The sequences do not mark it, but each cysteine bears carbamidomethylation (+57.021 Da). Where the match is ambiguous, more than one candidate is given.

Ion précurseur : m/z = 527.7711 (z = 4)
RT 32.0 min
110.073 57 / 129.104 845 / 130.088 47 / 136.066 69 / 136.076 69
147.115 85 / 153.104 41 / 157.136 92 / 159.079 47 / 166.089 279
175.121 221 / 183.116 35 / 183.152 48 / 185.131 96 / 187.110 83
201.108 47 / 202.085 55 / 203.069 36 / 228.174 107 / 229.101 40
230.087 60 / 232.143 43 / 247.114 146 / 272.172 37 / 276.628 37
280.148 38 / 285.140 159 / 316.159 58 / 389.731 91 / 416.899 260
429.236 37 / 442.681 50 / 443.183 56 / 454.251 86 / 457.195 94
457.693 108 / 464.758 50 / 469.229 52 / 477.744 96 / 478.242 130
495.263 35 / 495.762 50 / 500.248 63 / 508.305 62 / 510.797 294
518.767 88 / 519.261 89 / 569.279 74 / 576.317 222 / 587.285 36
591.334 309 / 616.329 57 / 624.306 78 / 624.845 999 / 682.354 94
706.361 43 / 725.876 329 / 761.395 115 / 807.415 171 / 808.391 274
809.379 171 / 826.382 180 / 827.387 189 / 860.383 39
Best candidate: LASNNSASDPMLENRPVHR
Confidence: almost certain
Runners-up: none close
Modifications: none; Precursor error: +15.4 ppm; Intensity explained: 42%; Bonds covered: 12 of 18; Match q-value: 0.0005; Protein: ATP synthase gamma chain (atpG, A0A1D2LG36); Location: 56-74; Organism: Brochothrix thermosphacta; Termini: one end was not made by the enzyme; Residues whose order the peaks leave open: L1-A2, S3-N5, N14-R15, P16-H18
Ion assignments: imm(H) at 110.07, a2 at 157.14, AS internal at 159.08, y1 at 175.12, b2 at 185.13, SN internal at 202.09, SD internal at 203.07, y6 2+ at 389.73, y10 3+ at 416.90, y7 2+ at 454.25, b5 at 500.25, y4 at 508.31, y8 2+ at 510.80, b6-H2O at 569.28, y9 2+ at 576.32, b6 at 587.29, y10-NH3 2+ at 616.33, y10 2+ at 624.85, y11 2+ at 682.35, y12 2+ at 725.88, y13 2+ at 761.40, b9 at 860.38

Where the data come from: The sample: material: bacterial cells; medium: meat simulation medium; time: exponential growth phase. Protease used: trypsin. The instrument was Q Exactive HF-X, and the fragmentation method was HCD.